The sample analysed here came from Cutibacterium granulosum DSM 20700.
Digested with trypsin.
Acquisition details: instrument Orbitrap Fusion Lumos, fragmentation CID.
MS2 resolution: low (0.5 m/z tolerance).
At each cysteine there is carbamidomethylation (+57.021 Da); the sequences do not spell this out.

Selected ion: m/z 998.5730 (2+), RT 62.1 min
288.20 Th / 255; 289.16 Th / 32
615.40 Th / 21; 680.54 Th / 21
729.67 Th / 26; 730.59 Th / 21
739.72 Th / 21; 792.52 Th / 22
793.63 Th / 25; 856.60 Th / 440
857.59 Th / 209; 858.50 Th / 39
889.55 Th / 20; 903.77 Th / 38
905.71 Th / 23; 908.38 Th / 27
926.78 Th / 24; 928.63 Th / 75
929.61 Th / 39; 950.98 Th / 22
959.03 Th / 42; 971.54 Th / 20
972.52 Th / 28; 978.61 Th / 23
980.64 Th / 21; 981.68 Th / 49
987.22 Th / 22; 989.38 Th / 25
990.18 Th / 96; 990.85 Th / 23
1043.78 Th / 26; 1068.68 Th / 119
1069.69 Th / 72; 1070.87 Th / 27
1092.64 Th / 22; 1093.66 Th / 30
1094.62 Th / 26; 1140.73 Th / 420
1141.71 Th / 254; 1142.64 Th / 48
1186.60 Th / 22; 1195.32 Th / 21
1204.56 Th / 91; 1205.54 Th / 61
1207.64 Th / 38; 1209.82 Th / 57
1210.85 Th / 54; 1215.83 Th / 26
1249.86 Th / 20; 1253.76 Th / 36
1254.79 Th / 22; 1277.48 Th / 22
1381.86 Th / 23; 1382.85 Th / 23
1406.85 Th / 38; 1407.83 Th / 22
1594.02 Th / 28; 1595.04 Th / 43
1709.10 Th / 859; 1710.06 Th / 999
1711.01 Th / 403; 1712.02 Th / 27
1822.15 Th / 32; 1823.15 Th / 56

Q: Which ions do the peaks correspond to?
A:
- y2 +IR, 288.20
- y5 +IVD, 615.40
- y7 +LQ, 856.60
- y8 +D, 971.54
- y9 +P, 1068.68
- y15^2, 889.55
- b8, 928.63
- b10 +PD, 1140.73
- b11 +L, 1253.76
- b12 +Q, 1381.86
- b14 +IV, 1594.02
- b15 +D, 1709.10
- b16 +I, 1822.15
- y12-NH3, 1406.85
- y7 isotope, 857.59
- b8 isotope, 929.61
- y9 isotope, 1069.69
- b10 isotope, 1141.71
- b11 isotope, 1254.79
- b12 isotope, 1382.85
- y12-NH3 isotope, 1407.83
- b15 isotope, 1710.06

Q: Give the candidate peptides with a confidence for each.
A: FAQLLAQRPDLQIVDIR
Confidence: 0.99

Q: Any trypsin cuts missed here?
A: There are none.

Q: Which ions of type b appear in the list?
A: b8, b10, b11, b12, b14, b15 and b16.

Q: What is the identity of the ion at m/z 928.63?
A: For m/z 928.63, the assignment is b8: the first 8 residues (FAQLLAQR), charge 1+.

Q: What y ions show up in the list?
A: y2, y5, y7, y8, y9 and y15.